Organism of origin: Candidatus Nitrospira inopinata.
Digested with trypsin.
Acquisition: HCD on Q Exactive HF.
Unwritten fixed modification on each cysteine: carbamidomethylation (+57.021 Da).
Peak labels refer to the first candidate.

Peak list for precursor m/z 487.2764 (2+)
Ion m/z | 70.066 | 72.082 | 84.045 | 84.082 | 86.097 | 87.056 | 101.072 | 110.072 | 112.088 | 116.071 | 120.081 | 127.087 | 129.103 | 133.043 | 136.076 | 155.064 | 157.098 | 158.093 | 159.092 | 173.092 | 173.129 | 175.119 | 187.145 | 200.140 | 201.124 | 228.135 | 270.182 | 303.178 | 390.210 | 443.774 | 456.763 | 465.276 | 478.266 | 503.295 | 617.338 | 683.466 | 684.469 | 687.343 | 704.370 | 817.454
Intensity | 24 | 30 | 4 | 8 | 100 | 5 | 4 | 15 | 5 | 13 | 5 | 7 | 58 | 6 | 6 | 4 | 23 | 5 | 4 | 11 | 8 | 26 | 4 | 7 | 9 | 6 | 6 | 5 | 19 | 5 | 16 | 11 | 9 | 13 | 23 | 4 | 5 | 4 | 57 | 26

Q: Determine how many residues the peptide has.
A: Residues: 9.

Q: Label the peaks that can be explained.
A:
imm(V)	72.082
imm(Q-NH3)	84.045
imm(L/I)	86.097
imm(N)	87.056
imm(Q)	101.072
imm(R-NH3)	112.088
a2+	129.103
b2+	157.098
y1-NH3+	158.093
LS-CO internal	173.129
y1+	175.119
NL-CO internal	200.140
LS internal	201.124
NL internal	228.135
b3+	270.182
y2+	303.178
y3+	390.210
p-H2O++	478.266
y4+	503.295
y5+	617.338
y6-NH3+	687.343
y6+	704.370
y7+	817.454

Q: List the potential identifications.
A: GVLSNLSQR
ID confidence: very high